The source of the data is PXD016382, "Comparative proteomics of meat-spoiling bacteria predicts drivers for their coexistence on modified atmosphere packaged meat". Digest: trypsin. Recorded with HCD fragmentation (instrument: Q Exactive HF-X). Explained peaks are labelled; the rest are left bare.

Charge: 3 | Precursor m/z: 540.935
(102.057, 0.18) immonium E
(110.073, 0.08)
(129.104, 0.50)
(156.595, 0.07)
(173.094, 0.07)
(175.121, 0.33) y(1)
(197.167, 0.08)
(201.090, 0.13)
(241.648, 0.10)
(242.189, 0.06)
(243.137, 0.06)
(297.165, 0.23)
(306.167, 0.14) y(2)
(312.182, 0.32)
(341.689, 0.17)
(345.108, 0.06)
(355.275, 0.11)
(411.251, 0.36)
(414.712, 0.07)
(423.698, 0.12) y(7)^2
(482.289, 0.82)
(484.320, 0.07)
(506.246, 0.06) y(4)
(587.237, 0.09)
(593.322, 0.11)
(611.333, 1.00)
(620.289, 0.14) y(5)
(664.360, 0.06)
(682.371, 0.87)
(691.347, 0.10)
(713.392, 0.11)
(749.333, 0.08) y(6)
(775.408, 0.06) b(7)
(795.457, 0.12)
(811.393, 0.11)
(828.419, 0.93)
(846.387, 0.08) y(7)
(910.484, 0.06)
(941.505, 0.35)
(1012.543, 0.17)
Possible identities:
1) AKEFLDAPENAEMR (0.90)
Modifications: none | Chemical formula: C69H109N19O24S | Theoretical neutral mass: 1619.7614 Da | Share of listed intensity explained: 14% | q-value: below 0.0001 | Neutral mass: 1619.783 Da
Apparently also in the isolation window: KLLENDDLAEAVHR [z=3] - 242.189 (b(2)), 312.182 (y(2)), 355.275 (b(3)), 411.251 (y(3)), 482.289 (y(4)), 484.320 (b(4)), 611.333 (y(5)), 682.371 (y(6)), 713.392 (b(6)), 795.457 (y(7)), 828.419 (b(7)), 910.484 (y(8)), 941.505 (b(8)), 1012.543 (b(9))